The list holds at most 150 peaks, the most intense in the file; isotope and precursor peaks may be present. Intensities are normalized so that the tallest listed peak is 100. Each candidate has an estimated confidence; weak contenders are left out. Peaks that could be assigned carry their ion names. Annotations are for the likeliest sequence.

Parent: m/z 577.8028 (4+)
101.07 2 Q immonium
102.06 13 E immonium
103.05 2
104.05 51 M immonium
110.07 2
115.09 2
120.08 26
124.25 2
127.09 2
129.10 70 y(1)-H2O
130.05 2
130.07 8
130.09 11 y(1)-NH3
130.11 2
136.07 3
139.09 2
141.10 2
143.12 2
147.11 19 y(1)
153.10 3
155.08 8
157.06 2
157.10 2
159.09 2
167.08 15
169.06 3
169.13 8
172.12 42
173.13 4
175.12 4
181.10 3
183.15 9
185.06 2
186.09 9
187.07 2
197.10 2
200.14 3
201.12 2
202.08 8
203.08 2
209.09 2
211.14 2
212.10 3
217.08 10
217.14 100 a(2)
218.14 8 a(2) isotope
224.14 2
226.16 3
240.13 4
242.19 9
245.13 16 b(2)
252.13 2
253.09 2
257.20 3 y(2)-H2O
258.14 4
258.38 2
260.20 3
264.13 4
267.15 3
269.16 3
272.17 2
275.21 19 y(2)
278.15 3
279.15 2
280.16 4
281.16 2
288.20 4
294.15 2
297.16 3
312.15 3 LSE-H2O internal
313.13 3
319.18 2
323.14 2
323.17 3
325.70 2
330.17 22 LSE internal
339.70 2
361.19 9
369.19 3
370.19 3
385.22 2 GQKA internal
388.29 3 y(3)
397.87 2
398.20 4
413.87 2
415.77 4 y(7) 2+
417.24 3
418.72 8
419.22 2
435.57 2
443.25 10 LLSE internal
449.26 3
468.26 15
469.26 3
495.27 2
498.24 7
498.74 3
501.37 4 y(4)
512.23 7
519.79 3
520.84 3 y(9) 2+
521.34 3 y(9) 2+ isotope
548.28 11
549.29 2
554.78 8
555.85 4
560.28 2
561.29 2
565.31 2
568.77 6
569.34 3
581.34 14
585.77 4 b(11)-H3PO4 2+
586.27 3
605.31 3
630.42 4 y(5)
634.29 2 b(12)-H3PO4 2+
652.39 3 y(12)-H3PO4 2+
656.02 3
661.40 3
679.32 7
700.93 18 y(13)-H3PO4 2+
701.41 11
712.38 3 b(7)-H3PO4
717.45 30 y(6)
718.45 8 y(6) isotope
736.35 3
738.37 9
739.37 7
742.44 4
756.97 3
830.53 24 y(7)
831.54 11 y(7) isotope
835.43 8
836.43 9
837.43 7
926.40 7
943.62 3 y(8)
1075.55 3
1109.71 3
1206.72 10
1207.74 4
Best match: MLGQKAT(ph)PPPS(ph)PLLSELLKK 99%
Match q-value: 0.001; Observed mass: 2307.182 Da; Residues whose order the peaks leave open: M1-L2, G3-S11

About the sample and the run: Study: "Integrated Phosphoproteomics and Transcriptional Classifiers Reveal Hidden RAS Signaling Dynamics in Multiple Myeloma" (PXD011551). The biological material was derived from Homo sapiens. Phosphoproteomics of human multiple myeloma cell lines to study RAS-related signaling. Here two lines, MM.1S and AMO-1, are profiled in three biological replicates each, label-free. Sample details: health: multiple myeloma; strain: AMO-1; extract: phosphopeptide enrichment (Fe3+-IMAC). Digestion of the proteins employed trypsin. For these measurements the instrument was Q Exactive Plus and fragmentation was done by HCD.